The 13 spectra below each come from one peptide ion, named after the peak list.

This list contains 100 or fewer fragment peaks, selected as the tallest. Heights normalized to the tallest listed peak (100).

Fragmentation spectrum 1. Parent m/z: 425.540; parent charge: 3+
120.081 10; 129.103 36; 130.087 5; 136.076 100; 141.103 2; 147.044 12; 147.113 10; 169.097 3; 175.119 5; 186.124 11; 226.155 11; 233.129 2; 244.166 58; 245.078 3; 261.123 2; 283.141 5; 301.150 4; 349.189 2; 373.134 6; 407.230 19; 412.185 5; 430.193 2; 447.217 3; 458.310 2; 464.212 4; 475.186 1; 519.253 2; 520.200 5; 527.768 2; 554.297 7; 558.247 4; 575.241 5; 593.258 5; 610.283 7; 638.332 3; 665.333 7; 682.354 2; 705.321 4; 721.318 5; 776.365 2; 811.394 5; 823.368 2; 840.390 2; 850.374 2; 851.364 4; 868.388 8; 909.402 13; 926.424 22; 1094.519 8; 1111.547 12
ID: YGKDEQFYPK - high, 99%
Monoisotopic mass: 1273.5979 Da | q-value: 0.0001 | Observed mass: 1273.598 Da
Assigned peaks:
  147.113 y1
  244.166 y2
  407.230 y3
  554.297 y4
  682.354 y5
  811.394 y6
  926.424 y7
  527.768 y8^2+
  1111.547 y9
  349.189 b3
  464.212 b4
  593.258 b5
  721.318 b6
  868.388 b7
  129.103 y1-18
  130.087 y1-17
  226.155 y2-18
  665.333 y5-17
  909.402 y7-17
  519.253 y8-17^2+
  1094.519 y9-17
  575.241 b5-18
  850.374 b7-18
  851.364 b7-17
  840.390 a7
  186.124 internal GK
  233.129 internal YP-28
  245.078 internal DE
  261.123 internal YP
  301.150 internal GKD
  373.134 internal DEQ
  430.193 internal GKDE
  120.081 F immonium
  136.076 Y immonium

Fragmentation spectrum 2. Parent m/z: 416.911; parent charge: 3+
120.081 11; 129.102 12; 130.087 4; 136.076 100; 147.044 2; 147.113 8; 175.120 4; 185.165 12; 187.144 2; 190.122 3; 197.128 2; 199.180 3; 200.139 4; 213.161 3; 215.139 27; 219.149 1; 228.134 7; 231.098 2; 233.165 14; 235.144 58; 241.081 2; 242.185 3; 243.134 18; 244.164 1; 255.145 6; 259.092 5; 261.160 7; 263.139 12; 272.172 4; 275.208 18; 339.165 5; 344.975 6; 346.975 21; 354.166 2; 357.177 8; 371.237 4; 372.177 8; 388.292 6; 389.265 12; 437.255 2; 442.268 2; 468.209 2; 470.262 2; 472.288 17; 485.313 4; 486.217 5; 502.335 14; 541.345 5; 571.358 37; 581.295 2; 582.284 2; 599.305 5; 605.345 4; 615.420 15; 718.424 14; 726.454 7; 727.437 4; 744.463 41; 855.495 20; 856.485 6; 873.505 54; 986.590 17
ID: YVLEELNIKK - high, 99%
Monoisotopic mass: 1247.7125 Da | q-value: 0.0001 | Observed mass: 1247.711 Da
Assigned peaks:
  147.113 y1
  275.208 y2
  388.292 y3
  502.335 y4
  615.420 y5
  744.463 y6
  873.505 y7
  437.255 y7^2+
  986.590 y8
  263.139 b2
  129.102 y1-18
  130.087 y1-17
  485.313 y4-17
  726.454 y6-18
  727.437 y6-17
  855.495 y7-18
  856.485 y7-17
  235.144 a2
  185.165 internal VL-28
  200.139 internal LN-28
  213.161 internal VL
  215.139 internal LE-28
  228.134 internal LN
  231.098 internal EE-28
  241.081 internal EE-18
  242.185 internal IK
  243.134 internal LE
  259.092 internal EE
  339.165 internal ELN-18
  354.166 internal LEE-18
  357.177 internal ELN
  372.177 internal LEE
  470.262 internal ELNI
  486.217 internal EELN
  136.076 Y immonium

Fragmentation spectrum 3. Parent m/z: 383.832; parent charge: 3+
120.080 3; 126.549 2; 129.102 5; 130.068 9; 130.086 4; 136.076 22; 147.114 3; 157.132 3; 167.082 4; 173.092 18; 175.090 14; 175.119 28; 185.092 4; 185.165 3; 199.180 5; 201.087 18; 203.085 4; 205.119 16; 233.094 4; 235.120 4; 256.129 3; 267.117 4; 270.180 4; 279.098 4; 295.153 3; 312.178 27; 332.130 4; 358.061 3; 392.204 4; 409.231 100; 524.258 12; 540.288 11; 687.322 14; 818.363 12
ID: MAEMYDPHR - high, 99%
Monoisotopic mass: 1148.4743 Da | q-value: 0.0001 | Observed mass: 1148.474 Da
Assigned peaks:
  175.119 y1
  312.178 y2
  409.231 y3
  205.119 y3^2+
  524.258 y4
  687.322 y5
  818.363 y6
  203.085 b2
  332.130 b3
  295.153 y2-17
  392.204 y3-17
  175.090 a2
  173.092 internal AE-28
  201.087 internal AE
  235.120 internal PH
  279.098 internal YD
  136.076 Y immonium

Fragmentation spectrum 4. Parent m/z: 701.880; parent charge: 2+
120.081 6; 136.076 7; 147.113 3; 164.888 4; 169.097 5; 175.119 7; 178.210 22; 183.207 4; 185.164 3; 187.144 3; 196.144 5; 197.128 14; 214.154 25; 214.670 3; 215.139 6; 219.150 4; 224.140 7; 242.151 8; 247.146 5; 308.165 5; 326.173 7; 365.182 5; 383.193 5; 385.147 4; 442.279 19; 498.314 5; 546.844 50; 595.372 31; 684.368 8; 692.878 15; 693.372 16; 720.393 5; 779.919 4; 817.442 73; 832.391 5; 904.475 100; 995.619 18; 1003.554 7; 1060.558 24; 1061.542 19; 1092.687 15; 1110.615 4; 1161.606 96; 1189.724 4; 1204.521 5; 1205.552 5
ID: QLTGVSPMFPLGR - high, 99%
Monoisotopic mass: 1401.7439 Da | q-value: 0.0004 | Observed mass: 1401.745 Da
Assigned peaks:
  175.119 y1
  442.279 y4
  720.393 y6
  817.442 y7
  904.475 y8
  1003.554 y9
  1060.558 y10
  1161.606 y11
  242.151 b2
  224.140 b2-18
  326.173 b3-17
  383.193 b4-17
  214.154 a2
  692.878 precursor-18^2+
  693.372 precursor-17^2+
  187.144 internal LT-28
  197.128 internal LT-18
  215.139 internal LT
  120.081 F immonium

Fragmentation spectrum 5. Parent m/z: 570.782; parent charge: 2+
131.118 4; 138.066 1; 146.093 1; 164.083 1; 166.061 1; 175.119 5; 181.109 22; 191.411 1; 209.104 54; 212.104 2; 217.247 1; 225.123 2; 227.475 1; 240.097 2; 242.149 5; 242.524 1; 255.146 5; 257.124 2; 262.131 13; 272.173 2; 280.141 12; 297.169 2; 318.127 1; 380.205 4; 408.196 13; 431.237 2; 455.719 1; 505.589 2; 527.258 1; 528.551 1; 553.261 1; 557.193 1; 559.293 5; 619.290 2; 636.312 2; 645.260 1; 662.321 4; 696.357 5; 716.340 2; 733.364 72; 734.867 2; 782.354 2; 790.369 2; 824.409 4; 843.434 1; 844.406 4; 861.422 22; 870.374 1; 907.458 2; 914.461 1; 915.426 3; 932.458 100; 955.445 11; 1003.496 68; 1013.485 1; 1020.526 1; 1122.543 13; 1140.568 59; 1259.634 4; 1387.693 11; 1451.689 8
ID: HAAQPNYSPR - high, 99%
Monoisotopic mass: 1139.5472 Da | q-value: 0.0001 | Observed mass: 1139.549 Da
Assigned peaks:
  175.119 y1
  272.173 y2
  636.312 y5
  733.364 y6
  861.422 y7
  932.458 y8
  1003.496 y9
  209.104 b2
  280.141 b3
  408.196 b4
  619.290 b6
  782.354 b7
  255.146 y2-17
  716.340 y6-17
  915.426 y8-17
  262.131 b3-18
  181.109 a2
  380.205 a4
  212.104 internal PN

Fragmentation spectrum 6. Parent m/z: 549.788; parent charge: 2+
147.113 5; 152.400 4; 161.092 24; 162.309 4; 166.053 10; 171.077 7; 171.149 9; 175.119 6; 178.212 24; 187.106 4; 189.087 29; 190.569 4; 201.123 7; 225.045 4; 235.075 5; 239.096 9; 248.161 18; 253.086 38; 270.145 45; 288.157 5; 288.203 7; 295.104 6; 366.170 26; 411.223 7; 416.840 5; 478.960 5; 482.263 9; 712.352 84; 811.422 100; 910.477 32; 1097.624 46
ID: TSVVTEAYTK - high, 99%
Monoisotopic mass: 1097.5605 Da | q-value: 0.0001 | Observed mass: 1097.561 Da
Assigned peaks:
  147.113 y1
  248.161 y2
  411.223 y3
  482.263 y4
  712.352 y6
  811.422 y7
  189.087 b2
  288.157 b3
  171.077 b2-18
  270.145 b3-18
  161.092 a2
  201.123 internal VT

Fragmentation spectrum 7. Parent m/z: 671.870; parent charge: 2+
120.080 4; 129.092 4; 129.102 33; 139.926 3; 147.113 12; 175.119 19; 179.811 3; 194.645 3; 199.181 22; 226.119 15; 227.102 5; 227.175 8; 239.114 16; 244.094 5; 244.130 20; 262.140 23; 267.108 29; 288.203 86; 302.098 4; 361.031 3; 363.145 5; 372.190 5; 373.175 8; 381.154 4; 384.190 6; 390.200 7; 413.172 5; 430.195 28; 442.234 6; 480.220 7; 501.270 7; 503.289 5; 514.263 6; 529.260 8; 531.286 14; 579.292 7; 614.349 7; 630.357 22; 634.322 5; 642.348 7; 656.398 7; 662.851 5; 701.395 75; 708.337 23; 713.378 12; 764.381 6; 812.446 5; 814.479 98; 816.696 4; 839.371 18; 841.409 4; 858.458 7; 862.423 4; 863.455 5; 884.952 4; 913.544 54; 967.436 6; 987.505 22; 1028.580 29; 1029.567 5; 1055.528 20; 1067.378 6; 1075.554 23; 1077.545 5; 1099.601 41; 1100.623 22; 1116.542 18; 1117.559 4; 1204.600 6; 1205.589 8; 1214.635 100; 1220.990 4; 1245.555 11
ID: KDADVLAVQDLR - high, 99%
Monoisotopic mass: 1341.7252 Da | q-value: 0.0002 | Observed mass: 1341.725 Da
Assigned peaks:
  175.119 y1
  288.203 y2
  531.286 y4
  630.357 y5
  701.395 y6
  814.479 y7
  913.544 y8
  1028.580 y9
  1099.601 y10
  1214.635 y11
  244.130 b2
  430.195 b4
  529.260 b5
  642.348 b6
  713.378 b7
  812.446 b8
  1055.528 b10
  514.263 y4-17
  226.119 b2-18
  227.102 b2-17
  413.172 b4-17
  501.270 a5
  614.349 a6
  244.094 internal QD
  302.098 internal DAD

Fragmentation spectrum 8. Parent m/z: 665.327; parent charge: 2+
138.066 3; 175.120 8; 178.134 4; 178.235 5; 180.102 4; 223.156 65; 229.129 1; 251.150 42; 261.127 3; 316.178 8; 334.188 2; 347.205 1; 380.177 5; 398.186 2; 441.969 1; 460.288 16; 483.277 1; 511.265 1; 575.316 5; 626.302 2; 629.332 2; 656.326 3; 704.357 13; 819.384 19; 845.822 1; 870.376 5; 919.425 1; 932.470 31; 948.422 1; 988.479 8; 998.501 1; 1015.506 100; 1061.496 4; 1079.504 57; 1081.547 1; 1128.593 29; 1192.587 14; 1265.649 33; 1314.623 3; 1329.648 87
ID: HIM[+15.9949]IDEDLTAR - high, 99%
Monoisotopic mass: 1328.6395 Da | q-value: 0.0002 | Observed mass: 1328.639 Da
Assigned peaks:
  175.120 y1
  347.205 y3
  460.288 y4
  575.316 y5
  704.357 y6
  819.384 y7
  932.470 y8
  1079.504 y9
  1192.587 y10
  251.150 b2
  398.186 b3
  511.265 b4
  626.302 b5
  229.129 y2-17
  1015.506 y9-64
  1061.496 y9-18
  1128.593 y10-64
  334.188 b3-64
  380.177 b3-18
  223.156 a2
  483.277 a4
  656.326 precursor-18^2+
  1329.648 precursor
  261.127 internal IM[+15.9949]

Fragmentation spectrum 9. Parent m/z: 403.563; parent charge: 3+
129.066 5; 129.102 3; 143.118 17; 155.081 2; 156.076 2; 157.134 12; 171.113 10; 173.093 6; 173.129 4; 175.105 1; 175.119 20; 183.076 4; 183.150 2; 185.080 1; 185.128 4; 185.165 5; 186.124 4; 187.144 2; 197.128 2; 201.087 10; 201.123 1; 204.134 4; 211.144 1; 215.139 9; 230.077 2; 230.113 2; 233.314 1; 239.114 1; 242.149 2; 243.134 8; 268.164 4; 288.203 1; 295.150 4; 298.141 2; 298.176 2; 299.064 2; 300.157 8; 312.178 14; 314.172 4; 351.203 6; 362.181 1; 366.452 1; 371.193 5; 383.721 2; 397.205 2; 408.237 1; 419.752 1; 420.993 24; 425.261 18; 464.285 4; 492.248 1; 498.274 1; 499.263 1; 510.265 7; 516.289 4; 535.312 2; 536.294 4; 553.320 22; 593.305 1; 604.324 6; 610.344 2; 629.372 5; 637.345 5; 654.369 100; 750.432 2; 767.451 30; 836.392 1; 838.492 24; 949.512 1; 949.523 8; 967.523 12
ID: AGLEAITQLHR - high, 99%
Monoisotopic mass: 1207.6673 Da | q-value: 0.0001 | Observed mass: 1207.667 Da
Assigned peaks:
  175.119 y1
  312.178 y2
  425.261 y3
  553.320 y4
  654.369 y5
  767.451 y6
  838.492 y7
  419.752 y7^2+
  967.523 y8
  129.066 b2
  242.149 b3
  371.193 b4
  295.150 y2-17
  408.237 y3-17
  535.312 y4-18
  536.294 y4-17
  637.345 y5-17
  750.432 y6-17
  949.523 y8-18
  143.118 internal GL-28
  157.134 internal AI-28
  171.113 internal GL
  173.093 internal EA-28
  183.076 internal EA-18
  185.128 internal AI
  187.144 internal IT-28
  197.128 internal IT-18
  201.087 internal EA
  215.139 internal IT
  230.113 internal TQ
  243.134 internal LE
  300.157 internal GLE
  314.172 internal LEA

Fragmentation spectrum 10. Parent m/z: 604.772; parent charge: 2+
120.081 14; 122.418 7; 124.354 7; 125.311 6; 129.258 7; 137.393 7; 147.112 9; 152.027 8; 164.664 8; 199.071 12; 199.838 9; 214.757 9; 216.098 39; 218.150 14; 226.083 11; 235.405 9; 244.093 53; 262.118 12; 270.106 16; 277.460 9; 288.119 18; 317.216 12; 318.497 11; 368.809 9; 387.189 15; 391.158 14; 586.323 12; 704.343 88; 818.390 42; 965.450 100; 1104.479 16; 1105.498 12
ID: NEFNPNC[+57.0215]SVK - fairly high, 90%
Monoisotopic mass: 1207.5292 Da | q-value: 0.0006 | Observed mass: 1207.529 Da
Assigned peaks:
  147.112 y1
  704.343 y6
  818.390 y7
  965.450 y8
  244.093 b2
  391.158 b3
  226.083 b2-18
  216.098 a2
  262.118 internal FN
  120.081 F immonium

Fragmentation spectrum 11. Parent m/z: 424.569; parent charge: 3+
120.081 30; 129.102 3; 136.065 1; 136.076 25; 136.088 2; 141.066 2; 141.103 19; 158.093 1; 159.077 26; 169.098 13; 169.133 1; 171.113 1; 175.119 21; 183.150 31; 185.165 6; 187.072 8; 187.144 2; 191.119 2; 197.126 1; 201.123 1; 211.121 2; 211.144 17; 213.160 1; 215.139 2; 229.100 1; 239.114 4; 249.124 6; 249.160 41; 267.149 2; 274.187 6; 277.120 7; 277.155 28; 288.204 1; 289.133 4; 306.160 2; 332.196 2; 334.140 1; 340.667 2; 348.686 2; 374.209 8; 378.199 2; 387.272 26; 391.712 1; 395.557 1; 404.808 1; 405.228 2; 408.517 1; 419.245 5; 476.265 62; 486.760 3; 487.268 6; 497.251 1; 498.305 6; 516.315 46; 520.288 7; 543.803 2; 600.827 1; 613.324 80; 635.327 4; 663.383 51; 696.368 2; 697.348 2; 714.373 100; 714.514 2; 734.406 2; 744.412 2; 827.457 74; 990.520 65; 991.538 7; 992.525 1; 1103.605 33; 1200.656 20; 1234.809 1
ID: APLYLTHGIMR - high, 99%
Monoisotopic mass: 1270.6856 Da | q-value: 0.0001 | Observed mass: 1270.685 Da
Assigned peaks:
  175.119 y1
  306.160 y2
  419.245 y3
  476.265 y4
  613.324 y5
  714.373 y6
  827.457 y7
  990.520 y8
  1103.605 y9
  1200.656 y10
  600.827 y10^2+
  169.098 b2
  158.093 y1-17
  289.133 y2-17
  696.368 y6-18
  697.348 y6-17
  348.686 y6-18^2+
  405.228 y7-18^2+
  486.760 y8-18^2+
  141.103 a2
  171.113 internal GI
  183.150 internal PL-28
  187.144 internal LT-28
  211.121 internal TH-28
  211.144 internal PL
  215.139 internal LT
  239.114 internal TH
  249.160 internal LY-28
  277.155 internal LY
  374.209 internal PLY
  136.076 Y immonium

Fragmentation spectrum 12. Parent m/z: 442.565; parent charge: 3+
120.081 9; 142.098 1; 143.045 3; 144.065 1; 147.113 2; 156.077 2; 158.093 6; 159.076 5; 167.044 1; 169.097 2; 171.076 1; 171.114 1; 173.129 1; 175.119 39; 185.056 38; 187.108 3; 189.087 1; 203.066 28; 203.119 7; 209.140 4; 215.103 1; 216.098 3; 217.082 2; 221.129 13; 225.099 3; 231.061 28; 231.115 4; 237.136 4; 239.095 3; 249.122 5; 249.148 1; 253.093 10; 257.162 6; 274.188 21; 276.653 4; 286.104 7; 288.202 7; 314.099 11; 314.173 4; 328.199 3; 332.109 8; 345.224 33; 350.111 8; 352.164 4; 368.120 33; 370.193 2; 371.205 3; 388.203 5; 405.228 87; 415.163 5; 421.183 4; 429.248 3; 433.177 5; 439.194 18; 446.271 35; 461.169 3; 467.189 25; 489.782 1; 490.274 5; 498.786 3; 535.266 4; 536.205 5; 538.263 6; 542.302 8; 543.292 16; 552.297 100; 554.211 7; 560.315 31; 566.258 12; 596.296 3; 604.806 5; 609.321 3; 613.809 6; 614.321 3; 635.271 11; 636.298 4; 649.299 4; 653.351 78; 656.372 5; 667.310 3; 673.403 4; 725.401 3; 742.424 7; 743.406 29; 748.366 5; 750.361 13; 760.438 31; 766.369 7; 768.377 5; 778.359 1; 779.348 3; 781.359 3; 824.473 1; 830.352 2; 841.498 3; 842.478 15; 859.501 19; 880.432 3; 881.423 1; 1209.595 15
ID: VDDHVSLNTGLR - high, 99%
Monoisotopic mass: 1324.6735 Da | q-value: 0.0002 | Observed mass: 1324.673 Da
Assigned peaks:
  175.119 y1
  288.202 y2
  345.224 y3
  446.271 y4
  560.315 y5
  673.403 y6
  760.438 y7
  859.501 y8
  498.786 y9^2+
  613.809 y11^2+
  215.103 b2
  467.189 b4
  566.258 b5
  766.369 b7
  158.093 y1-17
  328.199 y3-17
  429.248 y4-17
  542.302 y5-18
  543.292 y5-17
  656.372 y6-17
  742.424 y7-18
  743.406 y7-17
  841.498 y8-18
  842.478 y8-17
  489.782 y9-18^2+
  490.274 y9-17^2+
  1209.595 y11-17
  604.806 y11-18^2+
  635.271 b6-18
  748.366 b7-18
  187.108 a2
  439.194 a4
  538.263 a5
  352.164 internal DHV
  368.120 internal DDH

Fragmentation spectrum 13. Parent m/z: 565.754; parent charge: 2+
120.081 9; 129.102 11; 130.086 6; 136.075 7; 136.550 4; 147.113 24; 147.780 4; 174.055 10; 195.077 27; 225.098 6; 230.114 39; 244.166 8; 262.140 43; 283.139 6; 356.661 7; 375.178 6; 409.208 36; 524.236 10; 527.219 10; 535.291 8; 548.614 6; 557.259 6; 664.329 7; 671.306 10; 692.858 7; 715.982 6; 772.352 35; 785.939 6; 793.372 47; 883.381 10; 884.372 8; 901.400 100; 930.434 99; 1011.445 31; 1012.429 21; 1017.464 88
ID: TQETFDFDK - high, 99%
Monoisotopic mass: 1129.4928 Da | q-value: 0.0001 | Observed mass: 1129.493 Da
Assigned peaks:
  147.113 y1
  262.140 y2
  409.208 y3
  524.236 y4
  671.306 y5
  772.352 y6
  901.400 y7
  230.114 b2
  129.102 y1-18
  130.086 y1-17
  883.381 y7-18
  884.372 y7-17
  1011.445 y8-18
  1012.429 y8-17
  120.081 F immonium

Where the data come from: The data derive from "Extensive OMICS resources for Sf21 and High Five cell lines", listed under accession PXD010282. The study's record names Spodoptera frugiperda and Trichoplusia ni. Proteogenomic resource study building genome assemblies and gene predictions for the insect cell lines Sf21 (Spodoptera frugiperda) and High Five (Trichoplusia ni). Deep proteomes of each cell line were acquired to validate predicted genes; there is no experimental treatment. enzyme=trypsin. Processing: isotope clusters collapsed and converted to charge 1; other peaks left as measured.